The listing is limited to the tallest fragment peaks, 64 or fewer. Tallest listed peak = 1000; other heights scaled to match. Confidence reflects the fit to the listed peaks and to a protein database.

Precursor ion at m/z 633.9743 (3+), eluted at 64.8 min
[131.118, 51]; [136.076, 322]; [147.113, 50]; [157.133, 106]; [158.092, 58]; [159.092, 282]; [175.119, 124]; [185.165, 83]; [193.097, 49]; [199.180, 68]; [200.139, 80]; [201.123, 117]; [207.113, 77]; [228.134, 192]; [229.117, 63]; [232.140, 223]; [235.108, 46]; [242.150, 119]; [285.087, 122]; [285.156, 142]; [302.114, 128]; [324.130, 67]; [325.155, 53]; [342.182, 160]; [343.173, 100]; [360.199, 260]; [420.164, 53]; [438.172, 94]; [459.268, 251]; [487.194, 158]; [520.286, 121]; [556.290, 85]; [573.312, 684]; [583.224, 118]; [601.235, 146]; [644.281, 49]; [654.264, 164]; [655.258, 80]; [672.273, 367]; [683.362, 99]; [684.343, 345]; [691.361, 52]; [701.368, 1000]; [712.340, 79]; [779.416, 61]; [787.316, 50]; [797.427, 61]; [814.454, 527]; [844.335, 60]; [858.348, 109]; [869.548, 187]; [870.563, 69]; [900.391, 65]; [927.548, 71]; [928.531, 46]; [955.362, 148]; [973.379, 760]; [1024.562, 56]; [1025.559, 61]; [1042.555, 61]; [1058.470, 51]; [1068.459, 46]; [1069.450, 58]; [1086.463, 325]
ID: EGHNYAWDILQNVQGR
Match confidence: 0.99
Mods: none | Molecular formula: C83H122N26O26 | Theoretical neutral mass: 1898.9024 Da | Precursor mass error: -0.7 ppm | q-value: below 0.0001
Fragment annotation: 175.119 = y1+ | 232.140 = y2+ | 360.199 = y3+ | 459.268 = y4+ | 573.312 = y5+ | 701.368 = y6+ | 814.454 = y7+ | 1042.555 = y9+ | 324.130 = b3+ | 438.172 = b4+ | 601.235 = b5+ | 672.273 = b6+ | 858.348 = b7+ | 973.379 = b8+ | 487.194 = b8++ | 1086.463 = b9+ | 158.092 = y1-NH3+ | 343.173 = y3-NH3+ | 684.343 = y6-NH3+ | 797.427 = y7-NH3+ | 1024.562 = y9-H2O+ | 420.164 = b4-H2O+ | 583.224 = b5-H2O+ | 654.264 = b6-H2O+ | 955.362 = b8-H2O+ | 1068.459 = b9-H2O+ | 644.281 = a6+ | 1058.470 = a9+ | 200.139 = internal VQ-CO | 201.123 = internal DI-CO | 207.113 = internal YA-CO | 228.134 = internal VQ | 229.117 = internal DI | 235.108 = internal YA | 242.150 = internal LQ | 285.156 = internal VQG | 302.114 = internal WD | 136.076 = immonium Y | 159.092 = immonium W | 1025.559 = y9-H2O+ 13C

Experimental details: The sample analysed here came from Maribacter sp. MAR_2009_72. Recorded for this sample: strain: MAR_2009_72 (DSM 29384); material: cells; medium: HaHa_100V with 0.3 g/L casamino acids; treatment: galactose; dose: 2 g/L; time: harvest at OD600 0.25. Protease: trypsin. Fragmentation by HCD; spectra measured on Q Exactive HF.